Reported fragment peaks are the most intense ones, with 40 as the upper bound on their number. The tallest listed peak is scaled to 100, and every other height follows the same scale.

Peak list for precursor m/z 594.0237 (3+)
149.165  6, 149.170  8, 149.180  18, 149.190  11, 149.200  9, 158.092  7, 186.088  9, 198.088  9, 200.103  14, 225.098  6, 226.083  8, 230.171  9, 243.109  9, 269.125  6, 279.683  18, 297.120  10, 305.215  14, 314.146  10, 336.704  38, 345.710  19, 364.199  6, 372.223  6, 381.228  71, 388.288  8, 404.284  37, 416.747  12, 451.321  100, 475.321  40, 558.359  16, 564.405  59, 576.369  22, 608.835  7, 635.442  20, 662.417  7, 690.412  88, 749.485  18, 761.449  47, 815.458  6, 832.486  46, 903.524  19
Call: [+304.2071]-VATNAAAQNAIK[+304.2071]
ID confidence: confident
Lower-ranked matches: none found
Monoisotopic mass: 1779.0500 Da | Backbone bonds with an ion: 11 of 11 | Protein match: Talin-2 (Tln2, Q71LX4) | Residues: 903-914 | Protein's organism: Mus musculus | Precursor neutral mass: 1779.049 Da
Explained peaks: [(451.32, "y1"), (564.41, "y2"), (635.44, "y3"), (749.49, "y4"), (404.28, "b1"), (475.32, "b2"), (576.37, "b3"), (690.41, "b4"), (761.45, "b5"), (832.49, "b6"), (903.52, "b7"), (558.36, "b3-H2O"), (815.46, "b6-NH3"), (662.42, "a4"), (158.09, "NA-CO internal"), (186.09, "NA internal"), (200.10, "AQ internal"), (243.11, "QN internal"), (314.15, "AQN internal"), (305.22, "tag ion")]

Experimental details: Species: Mus musculus. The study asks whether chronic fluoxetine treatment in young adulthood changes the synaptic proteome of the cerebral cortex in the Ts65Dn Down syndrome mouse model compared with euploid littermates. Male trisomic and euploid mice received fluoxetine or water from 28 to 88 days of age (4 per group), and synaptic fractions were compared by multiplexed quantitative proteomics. Experimental condition: strain: Ts65Dn x B6C3F1 offspring; material: cerebral cortex synaptic fraction; extract: Triton-insoluble synaptic fraction. The digestion used trypsin. Tandem mass spectra were obtained on Orbitrap Fusion.